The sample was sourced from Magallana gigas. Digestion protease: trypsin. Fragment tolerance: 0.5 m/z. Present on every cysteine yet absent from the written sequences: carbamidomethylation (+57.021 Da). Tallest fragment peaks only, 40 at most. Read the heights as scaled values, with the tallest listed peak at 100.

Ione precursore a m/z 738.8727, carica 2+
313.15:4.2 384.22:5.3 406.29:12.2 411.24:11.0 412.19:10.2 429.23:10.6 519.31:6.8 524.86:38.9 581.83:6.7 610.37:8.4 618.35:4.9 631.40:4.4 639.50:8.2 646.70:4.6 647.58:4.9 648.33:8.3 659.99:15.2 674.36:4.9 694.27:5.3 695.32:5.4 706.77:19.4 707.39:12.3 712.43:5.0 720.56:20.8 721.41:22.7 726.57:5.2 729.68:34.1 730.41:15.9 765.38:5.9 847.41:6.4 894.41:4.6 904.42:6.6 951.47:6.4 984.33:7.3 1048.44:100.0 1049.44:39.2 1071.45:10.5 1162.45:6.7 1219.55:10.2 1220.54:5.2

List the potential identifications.
TGVGNPGEM(+15.99)VISTAK
Confidence: secure
Also possible: none found

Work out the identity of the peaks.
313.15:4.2 [?] 384.22:5.3 [?] 406.29:12.2 [y4+] 411.24:11.0 [b5-H2O+] 412.19:10.2 [?] 429.23:10.6 [b5+] 519.31:6.8 [y5+] 524.86:38.9 [y10++] 581.83:6.7 [y11++] 610.37:8.4 [y12++] 618.35:4.9 [y6+] 631.40:4.4 [?] 639.50:8.2 [?] 646.70:4.6 [?] 647.58:4.9 [?] 648.33:8.3 [?] 659.99:15.2 [y13++] 674.36:4.9 [?] 694.27:5.3 [b8-H2O+] 695.32:5.4 [b8-NH3+] 706.77:19.4 [?] 707.39:12.3 [?] 712.43:5.0 [b8+] 720.56:20.8 [?] 721.41:22.7 [?] 726.57:5.2 [?] 729.68:34.1 [precursor-H2O++] 730.41:15.9 [?] 765.38:5.9 [y7+] 847.41:6.4 [?] 894.41:4.6 [y8+] 904.42:6.6 [?] 951.47:6.4 [y9+] 984.33:7.3 [?] 1048.44:100.0 [y10+] 1049.44:39.2 [y10+ iso1] 1071.45:10.5 [b11+] 1162.45:6.7 [y11+] 1219.55:10.2 [y12+] 1220.54:5.2 [y12+ iso1]

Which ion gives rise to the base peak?
That's y10+ at m/z 1048.44, in other words the last 10 residues (PGEMVISTAK), charge 1+.

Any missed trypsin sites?
Missed cleavages: none.